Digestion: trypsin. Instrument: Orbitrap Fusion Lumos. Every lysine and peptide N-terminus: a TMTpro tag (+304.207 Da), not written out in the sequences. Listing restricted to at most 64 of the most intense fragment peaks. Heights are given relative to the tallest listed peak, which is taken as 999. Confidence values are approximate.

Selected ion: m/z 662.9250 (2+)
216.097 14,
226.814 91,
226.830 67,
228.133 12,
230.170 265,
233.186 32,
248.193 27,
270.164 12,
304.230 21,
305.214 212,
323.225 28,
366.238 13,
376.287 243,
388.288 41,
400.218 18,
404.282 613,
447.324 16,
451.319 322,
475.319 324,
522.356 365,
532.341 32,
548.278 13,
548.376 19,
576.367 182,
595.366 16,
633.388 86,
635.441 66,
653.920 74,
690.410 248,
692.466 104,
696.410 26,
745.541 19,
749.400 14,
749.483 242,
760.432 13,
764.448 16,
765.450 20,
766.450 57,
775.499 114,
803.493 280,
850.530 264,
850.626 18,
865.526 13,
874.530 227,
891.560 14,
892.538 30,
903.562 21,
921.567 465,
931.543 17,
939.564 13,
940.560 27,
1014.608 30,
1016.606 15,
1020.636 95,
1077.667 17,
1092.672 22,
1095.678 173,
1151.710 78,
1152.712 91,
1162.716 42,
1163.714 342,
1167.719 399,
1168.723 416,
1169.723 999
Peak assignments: y1 (451.319), y2 (522.356), y3 (635.441), y4 (692.466), y5 (749.483), y6 (850.530), y7 (921.567), b1 (404.282), b2 (475.319), b3 (576.367), b4 (633.388), b5 (690.410), b6 (803.493), b7 (874.530), y7-18 (903.562), a1 (376.287), a2 (447.324), a3 (548.376), a6 (775.499), prec-18(2+) (653.920), int TGG (216.097), int GGI (228.133), cleaved tag (305.214)
Peptide: VATGGIAK
Chance of being right: 99%
Modifications: only the fixed ones; Molecular formula: C47[13C]14H107N11[15N]4O16; Calculated monoisotopic mass: 1323.8371 Da; Error: -1.3 ppm; Share of listed intensity explained: 55%; Bonds covered: 7 of 7; Observed mass: 1323.835 Da